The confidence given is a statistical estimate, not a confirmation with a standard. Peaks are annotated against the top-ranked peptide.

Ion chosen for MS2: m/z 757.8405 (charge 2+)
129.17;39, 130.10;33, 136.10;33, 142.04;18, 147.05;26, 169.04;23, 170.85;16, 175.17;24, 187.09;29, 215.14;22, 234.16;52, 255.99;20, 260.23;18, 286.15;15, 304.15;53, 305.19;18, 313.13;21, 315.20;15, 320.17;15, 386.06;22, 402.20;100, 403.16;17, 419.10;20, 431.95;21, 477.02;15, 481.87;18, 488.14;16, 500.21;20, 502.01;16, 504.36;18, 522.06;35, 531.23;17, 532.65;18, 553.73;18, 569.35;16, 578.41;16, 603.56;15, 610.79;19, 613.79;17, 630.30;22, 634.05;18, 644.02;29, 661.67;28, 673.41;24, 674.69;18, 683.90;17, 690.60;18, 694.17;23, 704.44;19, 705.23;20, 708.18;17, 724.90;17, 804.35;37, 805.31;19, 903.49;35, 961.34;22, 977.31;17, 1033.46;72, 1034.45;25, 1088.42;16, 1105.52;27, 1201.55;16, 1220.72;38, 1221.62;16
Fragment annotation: [(147.05, "y(1) +K"), (234.16, "y(2) +S"), (305.19, "y(3) +A"), (402.20, "y(4) +P"), (673.41, "y(6) +RD"), (804.35, "y(7) +M"), (903.49, "y(8) +V"), (502.01, "y(9)(2+) +V"), (1105.52, "y(10) +C"), (1220.72, "y(11) +D"), (610.79, "y(11)(2+)"), (129.17, "y(1)-H2O"), (500.21, "y(5)-NH3"), (403.16, "y(4) iso1"), (805.31, "y(7) iso1"), (1221.62, "y(11) iso1")]
Candidate peptides: {"LT[+79.9663]DCVVMRDPASK": 0.99}
Mods: phosphorylation on T2; Molecular formula: C59H104N17O23PS2; Mass error: -0.4 ppm; Backbone bonds with an ion: 10 of 12; From protein: Heterogeneous nuclear ribonucleoproteins A2/B1 (Hnrnpa2b1, A7VJC2); Species: Rattus norvegicus; Neutral mass: 1513.666 Da; Residues the ladder does not order: L1-T2, R8-D9

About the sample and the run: Sample species: Rattus norvegicus. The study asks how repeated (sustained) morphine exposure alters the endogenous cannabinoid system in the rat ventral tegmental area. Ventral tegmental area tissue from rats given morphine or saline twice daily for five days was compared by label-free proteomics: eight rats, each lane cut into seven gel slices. Experimental condition: strain: Sprague Dawley; material: ventral tegmental area tissue; extract: RIPA lysate, SDS-PAGE in-gel trypsin digest. Acquired on Orbitrap Fusion Lumos. Fragment masses are of low resolution, good to about 0.5 m/z.